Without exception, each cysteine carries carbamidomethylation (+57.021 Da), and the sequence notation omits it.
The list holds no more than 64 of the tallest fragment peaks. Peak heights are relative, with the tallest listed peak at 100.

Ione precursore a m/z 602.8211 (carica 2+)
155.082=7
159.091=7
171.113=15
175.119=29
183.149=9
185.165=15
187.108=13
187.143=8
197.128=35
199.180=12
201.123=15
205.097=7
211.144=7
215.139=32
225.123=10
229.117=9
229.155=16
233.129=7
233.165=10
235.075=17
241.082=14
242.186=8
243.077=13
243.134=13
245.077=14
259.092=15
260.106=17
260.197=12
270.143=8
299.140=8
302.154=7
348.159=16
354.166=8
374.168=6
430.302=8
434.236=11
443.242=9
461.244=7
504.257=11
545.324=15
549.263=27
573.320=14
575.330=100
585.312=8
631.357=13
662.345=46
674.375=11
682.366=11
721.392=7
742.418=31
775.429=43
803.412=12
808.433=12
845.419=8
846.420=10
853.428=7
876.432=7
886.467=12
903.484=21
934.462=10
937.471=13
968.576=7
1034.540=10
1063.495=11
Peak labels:
171.113: b2
175.119: y1
302.154: b3
434.236: y4
443.242: y8-H2O^2
549.263: y5
662.345: y6
775.429: y7
886.467: y8-NH3
903.484: y8
1034.540: y9
Proposed sequence: GLMQLIDSTAR (confidence 99%)
PTMs: none; Calculated mass: 1203.6282 Da; Intensity explained: 24%; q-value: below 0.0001; From protein: Transglycosylase SLT domain-containing protein (aq_1796, O67665); Precursor neutral mass: 1203.628 Da
Probable co-eluting peptide: ELEELKEMEEDGLIK, charge 3, m/z 602.30; its peaks: b2 243.134, y2 260.197, y4 430.302, y6 674.375, y7 803.412, y9 1063.495

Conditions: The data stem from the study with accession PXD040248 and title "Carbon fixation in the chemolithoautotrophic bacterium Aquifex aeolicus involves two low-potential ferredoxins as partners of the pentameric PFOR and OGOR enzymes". Sample: Aquifex aeolicus. Conditions of this sample: strain: VF5; material: cells; medium: SME mineral medium with thiosulfate under H2/CO2; time: late exponential phase; extract: total protein extract (5% SDS), S-Trap digestion. Digestion was done with trypsin. Recorded with HCD fragmentation (instrument: Q Exactive).